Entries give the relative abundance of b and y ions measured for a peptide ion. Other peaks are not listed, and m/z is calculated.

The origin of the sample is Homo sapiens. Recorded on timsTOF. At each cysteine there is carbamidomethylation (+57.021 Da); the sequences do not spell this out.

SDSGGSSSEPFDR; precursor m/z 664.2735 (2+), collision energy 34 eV
    750.342  100.0 <y6>
    534.267  79.5 <y4>
    837.374  65.1 <y7>
    663.310  49.2 <y5>
    924.406  46.1 <y8>
    437.214  44.1 <y3>
    981.427  41.5 <y9>
    794.280  34.4 <b9>
    491.173  33.8 <b6>
    1038.449  32.8 <y10>
    665.237  31.3 <b8>
    290.146  29.7 <y2>
    203.066  25.1 <b2>
    1125.481  24.1 <y11>
    404.141  16.4 <b5>

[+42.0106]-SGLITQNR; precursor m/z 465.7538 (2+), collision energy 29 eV
    514.287  100.0 <b5>
    631.352  77.8 <y5>
    518.268  73.9 <y4>
    289.162  48.8 <y2>
    417.220  36.9 <y3>
    300.155  30.5 <b3>

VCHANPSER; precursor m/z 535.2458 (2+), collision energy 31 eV
    673.326  100.0 <y6>
    810.385  72.7 <y7>
    602.289  61.2 <y5>
    468.202  33.9 <b4>
    260.106  30.5 <b2>
    488.246  25.6 <y4>
    397.165  23.4 <b3>
    391.194  20.7 <y3>
    970.416  11.5 <y8>
    582.245  10.0 <b5>
    304.162  9.2 <y2>
    895.373  5.3 <b8>

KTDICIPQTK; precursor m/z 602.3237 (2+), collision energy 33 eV
    731.376  100.0 <b6>
    473.272  87.7 <y4>
    1075.545  57.5 <y9>
    974.498  46.6 <y8>
    618.292  42.5 <b5>
    828.428  41.8 <b7>
    458.261  38.4 <b4>
    956.487  37.0 <b8>
    859.471  32.2 <y7>
    746.387  28.8 <y6>

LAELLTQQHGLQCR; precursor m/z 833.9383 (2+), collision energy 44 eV
    427.255  100.0 <b4>
    314.171  54.8 <b3>
    641.387  48.2 <b6>
    576.292  46.3 <y4>
    770.373  45.2 <y6>
    633.314  38.6 <y5>
    898.431  38.6 <y7>
    1034.563  33.1 <b9>
    769.445  28.7 <b7>
    1026.490  26.8 <y8>
    335.150  23.9 <y2>
    540.339  20.6 <b5>
    897.504  20.6 <b8>
    1127.537  20.2 <y9>
    1482.748  20.2 <y12>
    1204.668  19.8 <b11>
    463.208  18.8 <y3>
    1332.727  18.8 <b12>
    1240.621  14.7 <y10>
    1091.584  11.8 <b10>
    1353.706  8.1 <y11>

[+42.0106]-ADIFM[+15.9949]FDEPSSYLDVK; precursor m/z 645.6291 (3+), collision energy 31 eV
    637.356  100.0 <y5>
    724.388  91.1 <y6>
    474.292  85.2 <y4>
    361.208  63.9 <y3>
    246.181  50.9 <y2>
    454.740  42.0 <y8(2+)>
    1299.610  37.9 <y11>
    811.420  31.4 <y7>
    908.472  23.7 <y8>

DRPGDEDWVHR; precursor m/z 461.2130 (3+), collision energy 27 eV
    312.178  100.0 <y2>
    785.306  88.9 <b7>
    411.246  79.0 <y3>
    971.385  63.7 <b8>
    272.135  59.7 <b2>
    597.326  52.6 <y4>
    541.237  33.3 <b5>
    1013.444  32.7 <y8>
    670.279  32.2 <b6>
    426.210  17.5 <b4>
    712.353  5.3 <y5>

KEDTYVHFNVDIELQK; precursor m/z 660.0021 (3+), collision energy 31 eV
    437.209  100.0 <b7(2+)>
    916.447  59.4 <b15(2+)>
    510.743  53.7 <b8(2+)>
    925.452  50.9 <y15(2+)>
    844.477  44.0 <y7>
    958.520  44.0 <y8>
    860.931  41.7 <y14(2+)>
    617.299  37.7 <b10(2+)>
    795.875  31.4 <b13(2+)>
    873.410  31.4 <b7>
    736.351  28.6 <b6>
    745.409  25.1 <y6>
    517.298  20.6 <y4>
    258.145  13.7 <b2>

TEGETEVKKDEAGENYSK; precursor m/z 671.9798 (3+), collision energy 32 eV
    799.389  100.0 <y14(2+)>
    231.098  75.0 <b2>
    956.942  55.6 <y17(2+)>
    511.251  51.9 <y4>
    1140.517  39.4 <y10>
    892.421  36.9 <y16(2+)>
    897.395  29.4 <y8>
    697.315  24.4 <y6>
    768.352  18.8 <y7>
    501.759  14.4 <b9(2+)>
    1012.422  14.4 <y9>
    863.910  11.2 <y15(2+)>

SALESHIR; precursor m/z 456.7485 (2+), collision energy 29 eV
    641.337  100.0 <y5>
    512.294  61.7 <y4>
    425.262  45.5 <y3>
    738.378  42.6 <b7>
    825.458  37.8 <y7>
    754.421  28.2 <y6>
    288.203  17.2 <y2>

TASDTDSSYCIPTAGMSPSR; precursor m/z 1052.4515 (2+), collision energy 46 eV
    577.276  100.0 <y5>
    903.435  69.0 <y9>
    705.335  43.4 <y7>
    634.298  38.8 <y6>
    446.236  32.6 <y4>

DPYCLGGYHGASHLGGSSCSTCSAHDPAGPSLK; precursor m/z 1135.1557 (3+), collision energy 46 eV
    501.303  100.0 <y5>
    1239.548  62.0 <y25(2+)>
    1368.037  55.8 <b26(2+)>
    669.393  47.8 <y7>
    921.479  47.8 <y9>
    444.282  37.2 <y4>
    1063.430  26.5 <b9>

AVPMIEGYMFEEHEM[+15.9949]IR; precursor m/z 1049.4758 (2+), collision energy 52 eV
    435.238  100.0 <y3>
    992.458  57.0 <b9>
    701.340  48.4 <y5>
    564.281  41.9 <y4>
    861.417  39.8 <b8>
    641.333  10.8 <b6>
    1106.494  9.7 <y8>